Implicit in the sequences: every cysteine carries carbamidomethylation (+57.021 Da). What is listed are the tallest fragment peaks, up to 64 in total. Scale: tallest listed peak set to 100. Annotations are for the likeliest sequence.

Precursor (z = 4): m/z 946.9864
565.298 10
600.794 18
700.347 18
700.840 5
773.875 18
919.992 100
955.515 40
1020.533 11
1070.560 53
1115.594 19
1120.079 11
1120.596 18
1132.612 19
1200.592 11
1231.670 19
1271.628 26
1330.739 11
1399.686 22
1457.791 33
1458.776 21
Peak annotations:
565.30 y4
600.79 b11²⁺
700.35 b13²⁺
773.88 b14²⁺
919.99 y17²⁺
955.52 y18²⁺
1070.56 y20²⁺
1115.59 y9
1120.08 y21²⁺
1200.59 b11
1271.63 b12
1399.69 b13
1457.79 y13
Leading candidate: VVFEHITTSDAAQFVTEAPANVGATITAQHLLYNR (90%)
PTMs: none | Monoisotopic mass: 3783.9220 Da | Bond coverage: 10 of 34 | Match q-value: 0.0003 | From protein: Dihydroorotase (pyrC, Q88NW7) | Protein positions: 171-205 | Species: Pseudomonas putida | Order taken from the database: V1-A11, T16-E17, P19-V22, G23-I26, T27-L31, L32-R35

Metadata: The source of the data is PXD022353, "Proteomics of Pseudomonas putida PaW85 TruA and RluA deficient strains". The sample was obtained from Pseudomonas putida KT2440. The sample: strain: PaW85 (KT2440 isogenic); material: whole cells; genotype: wild type; medium: M9 glucose + casamino acids; time: mid-log phase. The enzyme used for digestion was trypsin. The spectra were recorded on LTQ Orbitrap XL.